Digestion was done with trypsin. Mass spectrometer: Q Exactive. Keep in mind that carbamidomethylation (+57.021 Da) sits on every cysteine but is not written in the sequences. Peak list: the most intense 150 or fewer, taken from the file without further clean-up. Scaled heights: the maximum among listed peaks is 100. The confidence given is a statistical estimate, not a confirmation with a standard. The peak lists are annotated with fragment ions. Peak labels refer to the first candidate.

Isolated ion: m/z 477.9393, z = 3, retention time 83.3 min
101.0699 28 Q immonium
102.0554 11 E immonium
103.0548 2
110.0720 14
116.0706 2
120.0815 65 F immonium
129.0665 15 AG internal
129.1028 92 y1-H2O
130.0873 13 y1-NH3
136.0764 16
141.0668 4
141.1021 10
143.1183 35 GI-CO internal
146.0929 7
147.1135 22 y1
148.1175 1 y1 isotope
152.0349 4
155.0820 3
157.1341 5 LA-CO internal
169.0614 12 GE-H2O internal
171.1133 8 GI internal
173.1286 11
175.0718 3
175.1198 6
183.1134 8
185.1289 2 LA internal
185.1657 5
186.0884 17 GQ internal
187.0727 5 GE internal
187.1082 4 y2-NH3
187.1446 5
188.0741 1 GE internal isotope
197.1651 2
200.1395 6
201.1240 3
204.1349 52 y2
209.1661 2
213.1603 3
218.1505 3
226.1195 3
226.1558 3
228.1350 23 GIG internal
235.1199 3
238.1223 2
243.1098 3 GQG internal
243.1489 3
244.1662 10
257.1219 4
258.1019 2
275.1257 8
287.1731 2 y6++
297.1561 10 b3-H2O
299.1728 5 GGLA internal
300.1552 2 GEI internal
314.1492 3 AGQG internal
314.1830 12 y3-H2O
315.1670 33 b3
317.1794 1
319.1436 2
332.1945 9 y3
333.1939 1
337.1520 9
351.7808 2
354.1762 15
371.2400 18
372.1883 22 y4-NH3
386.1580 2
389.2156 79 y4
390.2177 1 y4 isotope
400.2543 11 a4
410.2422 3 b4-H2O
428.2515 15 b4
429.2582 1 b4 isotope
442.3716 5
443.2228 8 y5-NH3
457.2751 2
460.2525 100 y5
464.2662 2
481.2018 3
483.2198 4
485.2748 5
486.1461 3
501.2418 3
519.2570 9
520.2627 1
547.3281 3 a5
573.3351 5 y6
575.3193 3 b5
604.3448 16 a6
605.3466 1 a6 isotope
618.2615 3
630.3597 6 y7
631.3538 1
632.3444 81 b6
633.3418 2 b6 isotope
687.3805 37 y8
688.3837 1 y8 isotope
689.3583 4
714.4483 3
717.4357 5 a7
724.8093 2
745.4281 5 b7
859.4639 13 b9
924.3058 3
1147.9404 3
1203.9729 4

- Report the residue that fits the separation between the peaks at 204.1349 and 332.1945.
  The residue matching the gap of 128.0596 is glutamine (Q), residue mass 128.0586.

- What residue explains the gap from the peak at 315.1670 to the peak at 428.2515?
  Subtraction gives 113.0845, which matches the residue mass of leucine or isoleucine (L/I) (113.0841).

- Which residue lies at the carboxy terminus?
  The residue is lysine (K).

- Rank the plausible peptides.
  KGEIFGIGGLAGQGK
Confidence: 99%
Next best: -

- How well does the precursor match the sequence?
  +5.5 ppm, based on a calculated m/z of 477.9367.

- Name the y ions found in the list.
  y1, y2, y3, y4, y5, y6, y7 and y8.